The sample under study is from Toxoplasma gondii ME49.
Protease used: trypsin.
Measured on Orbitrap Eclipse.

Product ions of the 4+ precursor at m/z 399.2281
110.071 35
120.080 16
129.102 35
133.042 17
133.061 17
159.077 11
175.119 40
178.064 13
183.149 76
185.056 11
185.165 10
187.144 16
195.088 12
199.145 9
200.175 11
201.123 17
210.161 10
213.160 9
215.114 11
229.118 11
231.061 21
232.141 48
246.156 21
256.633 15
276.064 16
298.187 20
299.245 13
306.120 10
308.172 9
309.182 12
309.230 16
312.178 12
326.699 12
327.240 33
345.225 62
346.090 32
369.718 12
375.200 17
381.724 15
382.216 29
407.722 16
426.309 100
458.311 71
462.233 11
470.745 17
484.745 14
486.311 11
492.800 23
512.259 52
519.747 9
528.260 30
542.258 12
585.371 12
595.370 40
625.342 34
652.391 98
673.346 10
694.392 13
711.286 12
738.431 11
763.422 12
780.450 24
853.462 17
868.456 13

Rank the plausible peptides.
KVVVIDC[+57.0215]QGHLLGR (confidence 0.99)

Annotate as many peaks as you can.
426.309 b4 | 652.391 y6 | 458.311 y4 | 345.225 y3 | 232.141 y2 | 175.119 y1 | 595.370 y5 | 110.071 H immonium | 625.342 b11++ | 327.240 b3 | 528.260 y9++ | 382.216 y7-NH3++ | 780.450 y7 | 298.187 y5++ | 470.745 y8++ | 133.042 C(cam) immonium | 201.123 int ID-CO | 309.230 b3-H2O | 276.064 int DC[+57.0215] | 299.245 a3 | 763.422 y7-NH3 | 195.088 int GH | 326.699 y6++ | 462.233 y8-NH3++ | 215.114 y2-NH3 | 200.175 a2 | 229.118 int ID | 185.165 int VI-CO | 210.161 b2-H2O | 308.172 int GHL | 519.747 y9-NH3++ | 199.145 int VV | 213.160 int VI

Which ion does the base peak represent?
The peak at m/z 426.309 is the ion b4, which here means the first 4 residues (KVVV), charge 1+.

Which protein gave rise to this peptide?
Ribosomal protein RPL13A (RPL13A, A0A125YU06), residues 88 to 101.

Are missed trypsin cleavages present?
n = 1; after K1.

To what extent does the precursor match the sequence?
Referenced to the computed m/z of 399.2278, the error is +0.8 ppm.